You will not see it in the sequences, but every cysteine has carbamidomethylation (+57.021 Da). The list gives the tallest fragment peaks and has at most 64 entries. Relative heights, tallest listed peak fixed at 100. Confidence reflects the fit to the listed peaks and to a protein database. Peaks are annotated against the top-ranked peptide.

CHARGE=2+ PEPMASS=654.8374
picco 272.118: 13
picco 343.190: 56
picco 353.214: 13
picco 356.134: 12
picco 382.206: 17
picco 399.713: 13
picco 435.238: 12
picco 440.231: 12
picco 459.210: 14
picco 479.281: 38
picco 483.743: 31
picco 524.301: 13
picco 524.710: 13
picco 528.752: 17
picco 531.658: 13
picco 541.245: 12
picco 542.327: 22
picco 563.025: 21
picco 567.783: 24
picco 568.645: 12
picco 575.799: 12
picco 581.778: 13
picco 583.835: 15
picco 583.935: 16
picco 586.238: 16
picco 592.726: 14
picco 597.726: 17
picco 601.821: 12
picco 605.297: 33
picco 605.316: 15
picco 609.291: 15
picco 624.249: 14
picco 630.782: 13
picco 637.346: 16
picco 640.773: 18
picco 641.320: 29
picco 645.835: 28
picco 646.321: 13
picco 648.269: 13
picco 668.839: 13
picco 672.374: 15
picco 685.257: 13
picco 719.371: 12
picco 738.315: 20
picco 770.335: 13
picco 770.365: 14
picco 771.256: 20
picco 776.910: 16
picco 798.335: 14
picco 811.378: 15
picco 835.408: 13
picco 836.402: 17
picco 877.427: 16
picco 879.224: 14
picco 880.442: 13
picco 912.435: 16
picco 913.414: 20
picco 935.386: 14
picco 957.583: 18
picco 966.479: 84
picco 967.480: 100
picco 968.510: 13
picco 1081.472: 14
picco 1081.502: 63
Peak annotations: 641.320 y5 | 770.365 y6 +E | 966.479 y8 +PV | 483.743 y8(2+) | 1081.502 y9 +D | 605.316 y10(2+) +K | 343.190 b3 +VKD | 912.435 b8 | 581.778 b10(2+) +LH | 645.835 p-18(2+) | 646.321 p-17(2+) | 967.480 y8+i
Peptide call: VKDPVEDELHK
Conf.: firm, 99%
Monoisotopic mass: 1307.6721 Da | Mass error: -9.1 ppm | Intensity explained: 36% | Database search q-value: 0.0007 | Residues the ladder does not order: P4-V5, D7-E8, L9-H10

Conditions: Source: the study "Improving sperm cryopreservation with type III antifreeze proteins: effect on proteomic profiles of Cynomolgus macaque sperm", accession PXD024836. The sample: organism: Macaca fascicularis; material: sperm. The proteins had been digested by trypsin. MS/MS acquired on timsTOF Pro.